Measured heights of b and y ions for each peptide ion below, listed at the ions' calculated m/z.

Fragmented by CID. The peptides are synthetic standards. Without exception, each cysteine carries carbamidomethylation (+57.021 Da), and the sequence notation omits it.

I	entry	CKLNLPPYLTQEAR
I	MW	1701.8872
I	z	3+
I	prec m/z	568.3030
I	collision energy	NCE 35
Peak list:
246.156 30 (y2)
302.656 20 (y5++)
359.198 50 (y6++)
363.702 140 (b6++)
375.199 50 (y3)
412.228 60 (b7++)
489.256 40 (y8++)
493.760 150 (b8++)
503.257 110 (y4)
516.260 10 (b4)
537.783 999 (y9++)
550.302 230 (b9++)
594.325 30 (y10++)
600.826 100 (b10++)
604.305 230 (y5)
629.344 420 (b5)
664.855 60 (b11++)
707.888 10 (y12++)
717.389 120 (y6)
726.397 20 (b6)
729.376 90 (b12++)
764.895 50 (b13++)
880.452 40 (y7)
977.505 210 (y8)
986.513 50 (b8)
1099.597 20 (b9)

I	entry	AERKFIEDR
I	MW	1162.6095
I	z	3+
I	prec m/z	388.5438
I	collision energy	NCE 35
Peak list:
175.119 200 (y1)
201.087 50 (b2)
243.145 40 (b4++)
266.640 80 (y4++)
290.146 320 (y2)
316.679 480 (b5++)
340.174 90 (y5++)
357.188 60 (b3)
373.221 380 (b6++)
404.222 20 (y6++)
419.188 999 (y3)
437.743 80 (b7++)
482.272 190 (y7++)
485.283 380 (b4)
495.256 130 (b8++)
532.273 480 (y4)
546.793 240 (y8++)
632.352 130 (b5)
679.341 80 (y5)
745.436 10 (b6)

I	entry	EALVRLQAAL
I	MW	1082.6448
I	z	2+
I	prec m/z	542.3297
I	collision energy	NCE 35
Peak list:
201.087 50 (b2)
203.139 150 (y2)
274.176 190 (y3)
314.171 70 (b3)
341.716 30 (b6++)
385.748 60 (y7++)
402.235 100 (y4)
405.745 20 (b7++)
413.239 140 (b4)
441.264 230 (b8++)
442.290 110 (y8++)
476.782 999 (b9++)
477.808 470 (y9++)
515.319 130 (y5)
569.341 80 (b5)
671.420 320 (y6)
682.425 110 (b6)
770.488 180 (y7)
810.483 400 (b7)
881.520 230 (b8)
883.572 110 (y8)
952.557 120 (b9)

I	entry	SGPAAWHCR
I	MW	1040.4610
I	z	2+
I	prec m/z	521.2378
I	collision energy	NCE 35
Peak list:
175.119 20 (y1)
242.114 60 (b3)
313.151 70 (b4)
335.150 210 (y2)
365.166 30 (y5++)
384.188 170 (b5)
434.182 20 (b8++)
449.211 999 (y7++)
472.209 410 (y3)
477.722 190 (y8++)
570.267 60 (b6)
658.288 699 (y4)
707.326 140 (b7)
729.325 360 (y5)
800.362 80 (y6)
867.357 40 (b8)
897.415 30 (y7)